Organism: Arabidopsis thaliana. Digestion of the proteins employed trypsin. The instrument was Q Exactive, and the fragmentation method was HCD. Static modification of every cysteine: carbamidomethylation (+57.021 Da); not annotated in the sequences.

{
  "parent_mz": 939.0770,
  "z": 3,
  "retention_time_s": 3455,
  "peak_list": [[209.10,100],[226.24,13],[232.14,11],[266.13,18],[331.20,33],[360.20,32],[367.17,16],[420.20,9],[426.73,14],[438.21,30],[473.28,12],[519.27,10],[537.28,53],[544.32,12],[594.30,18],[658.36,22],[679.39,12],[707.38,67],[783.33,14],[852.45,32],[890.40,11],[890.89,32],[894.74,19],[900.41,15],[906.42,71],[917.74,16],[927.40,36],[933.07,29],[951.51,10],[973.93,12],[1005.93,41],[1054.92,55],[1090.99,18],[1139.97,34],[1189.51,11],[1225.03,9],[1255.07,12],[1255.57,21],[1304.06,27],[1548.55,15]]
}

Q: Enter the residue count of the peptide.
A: Length: 28 residues.

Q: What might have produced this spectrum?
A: AHGTAVGLPSEDDM[Oxidation]GNS[Phospho]EVGHNALGAGR (95%) or AHGTAVGLPS[Phospho]EDDM[Oxidation]GNSEVGHNALGAGR (5%)

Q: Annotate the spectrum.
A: b2 (209.10), prec-H3PO4+++ (906.42), b8 (707.38), y20++ (1054.92), b6 (537.28), y20-H3PO4++ (1005.93), y22++ (1139.97), y9 (852.45), y4 (360.20), b5 (438.21), prec-H2O+++ (933.07), y26++ (1304.06), y7 (658.36), y26-H3PO4++ isotope (1255.57), b3 (266.13), b7 (594.30), y22-H3PO4++ (1090.99), b4 (367.17), prec-CH4SO+++ (917.74), y9++ (426.73), y15++ (783.33), y5 (473.28), y6 (544.32), y26-H3PO4++ (1255.07), a8 (679.39), y23++ (1189.51), y2 (232.14), b6-H2O (519.27), y10 (951.51), b5-H2O (420.20), y24++ (1225.03)

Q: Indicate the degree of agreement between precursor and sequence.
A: Calculated m/z: 939.0749; error: +2.2 ppm.

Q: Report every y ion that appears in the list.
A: y2, y4, y5, y6, y7, y9, y10, y15, y20, y22, y23, y24 and y26.

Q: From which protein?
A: 2,3-bisphosphoglycerate-independent phosphoglycerate mutase 1 (PGM1, O04499), residues 64 to 91; number of other genes with the same peptide: 2.

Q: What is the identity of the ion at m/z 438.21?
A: Assignment for m/z 438.21: b5, i.e. the first 5 residues (AHGTA), charge 1+.